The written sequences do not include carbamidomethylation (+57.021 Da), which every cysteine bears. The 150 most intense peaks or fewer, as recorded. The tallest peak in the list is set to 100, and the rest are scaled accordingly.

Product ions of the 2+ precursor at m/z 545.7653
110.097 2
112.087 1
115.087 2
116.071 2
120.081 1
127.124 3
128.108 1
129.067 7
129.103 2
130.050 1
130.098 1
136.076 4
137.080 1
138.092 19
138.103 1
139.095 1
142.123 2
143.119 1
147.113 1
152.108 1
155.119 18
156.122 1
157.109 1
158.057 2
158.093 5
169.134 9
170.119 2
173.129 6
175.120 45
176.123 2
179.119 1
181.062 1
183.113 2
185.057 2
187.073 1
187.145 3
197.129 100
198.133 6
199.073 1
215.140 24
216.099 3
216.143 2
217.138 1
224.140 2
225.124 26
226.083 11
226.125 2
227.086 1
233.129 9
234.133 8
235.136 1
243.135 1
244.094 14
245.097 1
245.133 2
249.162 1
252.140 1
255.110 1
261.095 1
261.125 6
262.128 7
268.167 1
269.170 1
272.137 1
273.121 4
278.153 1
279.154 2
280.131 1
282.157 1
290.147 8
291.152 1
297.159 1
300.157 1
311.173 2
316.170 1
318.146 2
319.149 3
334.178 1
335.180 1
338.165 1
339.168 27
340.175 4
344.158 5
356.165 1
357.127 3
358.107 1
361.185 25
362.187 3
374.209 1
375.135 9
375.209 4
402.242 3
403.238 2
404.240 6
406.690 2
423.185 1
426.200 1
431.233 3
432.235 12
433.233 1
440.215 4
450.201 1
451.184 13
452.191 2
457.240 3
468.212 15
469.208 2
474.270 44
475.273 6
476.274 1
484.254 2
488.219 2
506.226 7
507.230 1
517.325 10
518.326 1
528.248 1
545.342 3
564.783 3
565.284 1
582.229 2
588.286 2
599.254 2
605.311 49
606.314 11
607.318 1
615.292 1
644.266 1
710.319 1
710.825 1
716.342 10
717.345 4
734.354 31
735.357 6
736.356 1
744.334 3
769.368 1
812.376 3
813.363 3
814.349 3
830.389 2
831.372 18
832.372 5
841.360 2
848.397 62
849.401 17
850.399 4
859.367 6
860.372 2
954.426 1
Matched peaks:
* 175.120 = y1
* 290.147 = y2
* 361.185 = y3
* 474.270 = y4
* 605.311 = y5
* 734.354 = y6
* 848.397 = y7
* 130.050 = b1
* 243.135 = b2
* 157.109 = y1-H2O
* 158.093 = y1-NH3
* 272.137 = y2-H2O
* 273.121 = y2-NH3
* 344.158 = y3-NH3
* 457.240 = y4-NH3
* 588.286 = y5-NH3
* 716.342 = y6-H2O
* 830.389 = y7-H2O
* 831.372 = y7-NH3
* 225.124 = b2-H2O
* 339.168 = b3-H2O
* 468.212 = b4-H2O
* 599.254 = b5-H2O
* 215.140 = a2
* 187.073 = internal AD
* 216.099 = internal NE-CO
* 217.138 = internal ML-CO
* 226.083 = internal NE-H2O
* 244.094 = internal NE
* 245.133 = internal ML
* 300.157 = internal LAD
* 316.170 = internal MLA
* 357.127 = internal NEM-H2O
* 375.135 = internal NEM
* 488.219 = internal INEM
* 112.087 = imm(R-NH3)
* 176.123 = y1 isotope
* 216.143 = a2 isotope
* 226.125 = b2-H2O isotope
* 227.086 = internal NE-H2O isotope
* 245.097 = internal NE isotope
* 291.152 = y2 isotope
* 340.175 = b3-H2O isotope
* 362.187 = y3 isotope
* 475.273 = y4 isotope
* 476.274 = y4 2nd isotope
* 606.314 = y5 isotope
* 607.318 = y5 2nd isotope
* 717.345 = y6-H2O isotope
* 735.357 = y6 isotope
* 736.356 = y6 2nd isotope
* 832.372 = y7-NH3 isotope
* 849.401 = y7 isotope
* 850.399 = y7 2nd isotope
Candidates:
1) [Acetyl]-SINEMLADR, probability 99%
Formula: C44H75N13O17S
Intensity explained: 59%
From protein: Protein-arginine deiminase type-1 (PADI1, Q9ULC6)
Taxon: Homo sapiens
Measured neutral mass: 1089.516 Da
Stretches of unproven order: none

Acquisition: Organism(s): Homo sapiens. The proteins were cleaved with trypsin. Fragmented by HCD.